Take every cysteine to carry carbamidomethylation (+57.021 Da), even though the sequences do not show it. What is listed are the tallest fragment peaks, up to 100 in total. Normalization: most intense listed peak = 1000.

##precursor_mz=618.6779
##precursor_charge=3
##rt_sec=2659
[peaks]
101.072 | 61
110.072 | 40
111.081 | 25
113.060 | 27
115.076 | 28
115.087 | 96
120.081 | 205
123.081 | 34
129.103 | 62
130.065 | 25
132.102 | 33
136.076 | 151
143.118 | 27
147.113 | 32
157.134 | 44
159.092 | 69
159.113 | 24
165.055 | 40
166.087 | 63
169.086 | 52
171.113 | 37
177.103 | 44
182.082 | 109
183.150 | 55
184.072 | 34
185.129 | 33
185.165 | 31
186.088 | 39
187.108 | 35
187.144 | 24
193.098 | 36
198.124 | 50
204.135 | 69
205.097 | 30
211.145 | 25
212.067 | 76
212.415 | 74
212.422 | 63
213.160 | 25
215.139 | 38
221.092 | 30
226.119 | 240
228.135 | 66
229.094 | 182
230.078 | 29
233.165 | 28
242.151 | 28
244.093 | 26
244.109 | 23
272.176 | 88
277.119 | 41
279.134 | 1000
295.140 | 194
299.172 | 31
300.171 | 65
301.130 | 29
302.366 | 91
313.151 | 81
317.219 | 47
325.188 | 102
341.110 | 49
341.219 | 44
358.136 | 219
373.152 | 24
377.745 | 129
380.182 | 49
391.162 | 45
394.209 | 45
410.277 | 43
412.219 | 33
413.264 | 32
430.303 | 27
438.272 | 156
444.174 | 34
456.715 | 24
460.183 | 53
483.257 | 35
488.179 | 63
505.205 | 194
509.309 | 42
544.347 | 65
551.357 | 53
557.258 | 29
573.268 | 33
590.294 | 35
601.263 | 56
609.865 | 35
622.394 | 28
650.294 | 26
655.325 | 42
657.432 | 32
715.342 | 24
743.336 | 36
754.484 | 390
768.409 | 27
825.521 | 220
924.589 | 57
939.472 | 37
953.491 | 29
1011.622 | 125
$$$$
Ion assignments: 147.11 y1, 204.14 y2, 317.22 y3, 159.11 y3++, 430.30 y4, 544.35 y5, 657.43 y6, 754.48 y7, 377.75 y7++, 825.52 y8, 413.26 y8++, 924.59 y9, 1011.62 y10, 229.09 b2, 358.14 b3, 505.21 b4, 715.34 b6, 129.10 y1-H2O, 187.11 y2-NH3, 609.87 y12-H2O++, 212.07 b2-NH3, 341.11 b3-NH3, 488.18 b4-NH3, 601.26 b5-NH3, 295.14 internal PQS-H2O, 313.15 internal PQS, 325.19 internal PIN, 341.22 internal INL, 373.15 internal NEF-H2O, 391.16 internal NEF, 412.22 internal PQSV, 438.27 internal PINL, 483.26 internal PQSVA, 551.36 internal PINLI, 101.07 immonium Q, 120.08 immonium F
Candidates, best first:
1. NNEFIPQSVAPINLIGK (99%)
Elemental formula: C84H136N22O25 | Error: +3.9 ppm | Bond coverage: 14 of 16 | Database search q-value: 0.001 | Observed mass: 1853.012 Da

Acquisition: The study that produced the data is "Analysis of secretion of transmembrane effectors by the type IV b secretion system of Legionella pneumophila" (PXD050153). The analysed material came from Legionella pneumophila. The proteins underwent trypsin digestion. Which instrument and fragmentation? Q Exactive and HCD.